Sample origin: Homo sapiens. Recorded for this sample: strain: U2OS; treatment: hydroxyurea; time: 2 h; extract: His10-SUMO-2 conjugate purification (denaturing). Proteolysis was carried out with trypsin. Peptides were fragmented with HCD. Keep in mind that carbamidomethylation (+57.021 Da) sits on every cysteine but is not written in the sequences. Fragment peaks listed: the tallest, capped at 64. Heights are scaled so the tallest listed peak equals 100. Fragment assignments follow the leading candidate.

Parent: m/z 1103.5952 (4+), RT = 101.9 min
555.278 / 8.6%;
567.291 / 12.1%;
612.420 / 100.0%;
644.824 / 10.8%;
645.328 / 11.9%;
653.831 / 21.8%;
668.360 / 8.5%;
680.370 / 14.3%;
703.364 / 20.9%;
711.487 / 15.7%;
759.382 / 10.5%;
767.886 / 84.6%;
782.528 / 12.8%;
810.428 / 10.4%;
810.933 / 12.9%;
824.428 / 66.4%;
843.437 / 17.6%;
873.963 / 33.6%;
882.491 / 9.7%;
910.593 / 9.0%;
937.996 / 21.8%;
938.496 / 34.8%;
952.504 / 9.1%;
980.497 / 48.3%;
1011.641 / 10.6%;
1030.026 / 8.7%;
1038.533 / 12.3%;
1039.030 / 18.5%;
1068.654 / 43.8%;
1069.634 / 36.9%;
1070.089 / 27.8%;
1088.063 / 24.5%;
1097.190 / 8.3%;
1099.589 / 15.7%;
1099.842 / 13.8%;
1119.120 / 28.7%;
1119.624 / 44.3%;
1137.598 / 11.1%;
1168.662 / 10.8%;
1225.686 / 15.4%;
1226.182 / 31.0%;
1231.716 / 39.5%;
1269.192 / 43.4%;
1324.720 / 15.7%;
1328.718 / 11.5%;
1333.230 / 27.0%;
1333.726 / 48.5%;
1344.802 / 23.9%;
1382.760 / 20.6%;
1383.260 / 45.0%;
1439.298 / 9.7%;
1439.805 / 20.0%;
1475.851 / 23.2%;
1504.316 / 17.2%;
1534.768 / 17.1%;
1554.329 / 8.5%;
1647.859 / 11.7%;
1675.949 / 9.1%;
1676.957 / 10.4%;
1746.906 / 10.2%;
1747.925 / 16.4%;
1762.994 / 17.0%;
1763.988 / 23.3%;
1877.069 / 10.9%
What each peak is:
* 612.420 = y5
* 767.886 = b13²⁺
* 824.428 = b14²⁺
* 1333.726 = y24²⁺ M+1
* 980.497 = b8
* 1383.260 = y25²⁺ M+1
* 1119.624 = y20²⁺ M+1
* 1068.654 = y10
* 1269.192 = y23²⁺
* 1231.716 = y11
* 938.496 = b16²⁺ M+1
* 873.963 = b15²⁺
* 1226.182 = y22²⁺ M+1
* 1119.120 = y20²⁺
* 1333.230 = y24²⁺
* 1088.063 = b19²⁺
* 1344.802 = y12
* 1763.988 = y16 M+1
* 1475.851 = y13
* 937.996 = b16²⁺
* 653.831 = b11²⁺
* 703.364 = b12²⁺
* 1382.760 = y25²⁺
* 1439.805 = y26²⁺ M+1
* 1039.030 = b18²⁺ M+1
* 843.437 = b7
* 1534.768 = b13
* 1762.994 = y16
* 711.487 = y6
* 1324.720 = y24-NH3²⁺
* 1225.686 = y22²⁺
* 680.370 = b6
* 782.528 = y7
* 1038.533 = b18²⁺
* 567.291 = b5
* 645.328 = b11-NH3²⁺
* 1647.859 = b14
* 1137.598 = b20²⁺
* 644.824 = b11-H2O²⁺
* 1168.662 = y21²⁺
* 1011.641 = y9
* 759.382 = b13-NH3²⁺
* 1676.957 = y15 M+1
* 1746.906 = b15
* 1439.298 = y26²⁺
* 1675.949 = y15
* 952.504 = a8
* 910.593 = y8
* 1030.026 = b18-NH3²⁺
* 555.278 = PTQVE internal
* 668.360 = PTQVEI internal
First choice: LSTQHLYHPTQVEIVQSNVVFDISSLMLYGTQAVPVRLK
Chance of being right: 99%
Formula: C200H320N52O58S; Calculated monoisotopic mass: 4410.3410 Da; Precursor mass error: +2.4 ppm; Matched intensity: 86%; Protein match: Zinc finger protein basonuclin-2 (BNC2, Q6ZN30); Protein positions: 149-187; Organism: Homo sapiens; Observed mass: 4410.352 Da; Order not fixed by the main ion series: L1-H5, P9-Q11, F21-I23, S25-L26, P35-K39